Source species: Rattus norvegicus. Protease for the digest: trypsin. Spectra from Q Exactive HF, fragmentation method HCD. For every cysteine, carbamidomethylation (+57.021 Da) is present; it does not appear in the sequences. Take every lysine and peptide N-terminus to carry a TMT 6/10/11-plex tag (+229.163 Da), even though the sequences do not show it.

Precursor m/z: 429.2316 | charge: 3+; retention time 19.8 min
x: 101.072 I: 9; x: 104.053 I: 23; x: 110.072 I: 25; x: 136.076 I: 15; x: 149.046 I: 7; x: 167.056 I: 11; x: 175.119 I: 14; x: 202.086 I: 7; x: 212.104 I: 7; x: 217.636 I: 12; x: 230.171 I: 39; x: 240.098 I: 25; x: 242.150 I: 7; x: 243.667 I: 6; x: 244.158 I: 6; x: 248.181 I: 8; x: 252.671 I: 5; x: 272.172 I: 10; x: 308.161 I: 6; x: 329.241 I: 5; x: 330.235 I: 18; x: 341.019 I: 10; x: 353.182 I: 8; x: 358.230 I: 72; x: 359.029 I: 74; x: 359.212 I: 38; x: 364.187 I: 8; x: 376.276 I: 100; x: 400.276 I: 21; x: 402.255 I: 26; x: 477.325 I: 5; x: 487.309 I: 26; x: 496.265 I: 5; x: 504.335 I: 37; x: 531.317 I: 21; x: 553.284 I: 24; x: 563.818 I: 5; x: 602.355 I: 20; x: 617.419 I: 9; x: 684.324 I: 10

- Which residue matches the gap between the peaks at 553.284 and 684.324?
  The difference is 131.040, which corresponds to methionine (M), residue mass 131.040.

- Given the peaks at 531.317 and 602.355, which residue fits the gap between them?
  The observed gap, 71.038, agrees with the residue mass of alanine (A), 71.037.

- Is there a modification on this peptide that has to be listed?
  None.

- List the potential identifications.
  * VAMAMGSHPR | confident

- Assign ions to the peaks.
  {"immonium M": 104.053, "immonium H": 110.072, "y1": 175.119, "cleaved tag": 230.171, "y2": 272.172, "b1": 329.241, "b2": 400.276, "y4": 496.265, "b3": 531.317, "y5": 553.284, "b4": 602.355, "y6": 684.324}

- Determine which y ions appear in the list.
  y1, y2, y4, y5 and y6.

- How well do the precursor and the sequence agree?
  We calculate m/z 429.2284, so the error is +7.4 ppm.